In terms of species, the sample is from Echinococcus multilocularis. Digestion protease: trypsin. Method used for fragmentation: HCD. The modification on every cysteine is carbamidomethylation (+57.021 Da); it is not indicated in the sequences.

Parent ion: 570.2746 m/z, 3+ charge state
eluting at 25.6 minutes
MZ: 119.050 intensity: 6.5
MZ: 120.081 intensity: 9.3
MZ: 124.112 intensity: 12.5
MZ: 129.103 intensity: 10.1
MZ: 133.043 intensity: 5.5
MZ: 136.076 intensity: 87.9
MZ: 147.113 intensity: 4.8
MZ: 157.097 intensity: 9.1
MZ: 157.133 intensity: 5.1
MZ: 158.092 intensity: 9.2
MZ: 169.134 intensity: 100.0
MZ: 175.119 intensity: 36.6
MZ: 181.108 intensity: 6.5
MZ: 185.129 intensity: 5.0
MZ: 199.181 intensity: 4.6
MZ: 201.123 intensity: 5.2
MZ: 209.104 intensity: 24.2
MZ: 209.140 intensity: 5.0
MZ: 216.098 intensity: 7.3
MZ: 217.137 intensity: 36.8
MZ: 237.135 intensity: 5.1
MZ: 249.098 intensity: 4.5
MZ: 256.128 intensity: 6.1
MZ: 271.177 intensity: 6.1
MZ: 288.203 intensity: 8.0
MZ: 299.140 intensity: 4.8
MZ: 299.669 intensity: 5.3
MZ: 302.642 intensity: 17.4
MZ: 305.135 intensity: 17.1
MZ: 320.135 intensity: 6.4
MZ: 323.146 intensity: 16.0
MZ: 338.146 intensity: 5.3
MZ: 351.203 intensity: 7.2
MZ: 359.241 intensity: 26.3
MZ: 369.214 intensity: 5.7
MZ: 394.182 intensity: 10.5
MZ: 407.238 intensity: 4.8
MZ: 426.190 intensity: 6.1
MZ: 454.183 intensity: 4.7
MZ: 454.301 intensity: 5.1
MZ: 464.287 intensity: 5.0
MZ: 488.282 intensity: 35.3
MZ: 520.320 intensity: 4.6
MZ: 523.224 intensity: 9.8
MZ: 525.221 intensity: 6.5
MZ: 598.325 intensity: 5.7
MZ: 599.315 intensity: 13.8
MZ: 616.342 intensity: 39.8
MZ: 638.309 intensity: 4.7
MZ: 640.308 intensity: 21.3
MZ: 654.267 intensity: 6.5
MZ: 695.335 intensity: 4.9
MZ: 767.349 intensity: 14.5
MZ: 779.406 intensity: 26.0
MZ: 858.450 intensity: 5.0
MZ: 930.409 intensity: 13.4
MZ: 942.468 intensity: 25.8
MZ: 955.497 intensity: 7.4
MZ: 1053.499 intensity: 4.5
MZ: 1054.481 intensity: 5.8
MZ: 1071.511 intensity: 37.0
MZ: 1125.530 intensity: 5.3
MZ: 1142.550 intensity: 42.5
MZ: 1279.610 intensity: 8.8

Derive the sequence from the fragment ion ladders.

The precursor has m/z 570.2746 and charge 3+, which gives a neutral mass of 1707.802 Da.

y ladder, read from the C-terminal end, beginning with water plus a proton (19.018):
y1 175.119: +156.101 = R
y2 288.203: +113.084 = L/I
y3 359.241: +71.038 = A
y4 488.282: +129.041 = E
y5 616.342: +128.060 = Q
y6 779.406: +163.064 = Y
y7 942.468: +163.062 = Y
y8 1071.511: +129.043 = E
y9 1142.550: +71.039 = A
y10 1279.610: +137.060 = H
How far from the last y ion to MH+? 429.20 = a gap (residues unknown)

b series, read from the N-terminus, starting from a proton (1.007):
b? 638.309: +637.302 = a gap (residues unknown)
b? 767.349: +129.040 = E
b? 930.409: +163.060 = Y

That gives <gap 429.20>HAEYYQEALR; these steps do not settle the rest. L stands for leucine or isoleucine, which have the same mass.

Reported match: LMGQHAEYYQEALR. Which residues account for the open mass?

429.20 Da is LMGQ, whose residues add up to 429.205.
The peptide's calculated mass is 1707.804 Da.

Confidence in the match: 99%
Peak assignments: {"imm. Y": 136.076, "y9": 1142.550, "y5": 616.342, "y8": 1071.511, "a2": 217.137, "y1": 175.119, "y4": 488.282, "y3": 359.241, "y6": 779.406, "y7": 942.468, "int(HA)": 209.104, "y10²⁺": 640.308, "int(GQH)": 323.146, "b7": 767.349, "y5-NH3": 599.315, "b8": 930.409, "int(GQHA)": 394.182, "y1-NH3": 158.092, "y10": 1279.610, "y2": 288.203, "int(HA-CO)": 181.108, "int(HAE-H2O)": 320.135, "y2-NH3": 271.177, "y8-NH3": 1054.481, "int(HAE)": 338.146, "y5-H2O²⁺": 299.669, "y9-NH3": 1125.530, "int(AL-CO)": 157.133, "int(AL)": 185.129, "y11-H2O²⁺": 695.335, "b6": 638.309, "y8-H2O": 1053.499}